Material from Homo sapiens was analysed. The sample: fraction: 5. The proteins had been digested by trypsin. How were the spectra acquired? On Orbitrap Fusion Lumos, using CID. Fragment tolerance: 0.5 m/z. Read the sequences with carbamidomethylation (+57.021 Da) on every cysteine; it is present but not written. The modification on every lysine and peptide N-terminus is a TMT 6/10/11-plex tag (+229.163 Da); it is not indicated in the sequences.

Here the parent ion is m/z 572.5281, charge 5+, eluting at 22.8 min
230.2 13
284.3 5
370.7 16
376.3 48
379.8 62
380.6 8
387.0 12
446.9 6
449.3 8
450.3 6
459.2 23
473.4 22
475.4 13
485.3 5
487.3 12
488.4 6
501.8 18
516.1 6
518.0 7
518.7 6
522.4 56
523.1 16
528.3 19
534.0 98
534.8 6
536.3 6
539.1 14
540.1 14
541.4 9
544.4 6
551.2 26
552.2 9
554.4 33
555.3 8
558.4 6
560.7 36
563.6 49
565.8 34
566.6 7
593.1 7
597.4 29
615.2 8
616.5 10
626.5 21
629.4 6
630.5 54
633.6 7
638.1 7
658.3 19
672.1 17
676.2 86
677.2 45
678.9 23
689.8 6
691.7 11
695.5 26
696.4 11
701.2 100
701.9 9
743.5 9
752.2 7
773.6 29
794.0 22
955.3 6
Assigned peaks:
376.3	y1 +K
473.4	y2 +P
629.4	y3 +R
379.8	y4++ +E
678.9	y9++
773.6	b3 +KAD
701.2	b12+++
534.0	y11+++ or b8+++
565.8	y7++ or b4++
630.5	y8++ or a2
658.3	b11+++ or b2
Candidate: KADKESRPENEEERPK
Conf.: 99%
Modified residues: only the fixed ones; Theoretical neutral mass: 2857.6069 Da; Error: -1.0 ppm; Cleavages seen: 6 of 15; Organism: Homo sapiens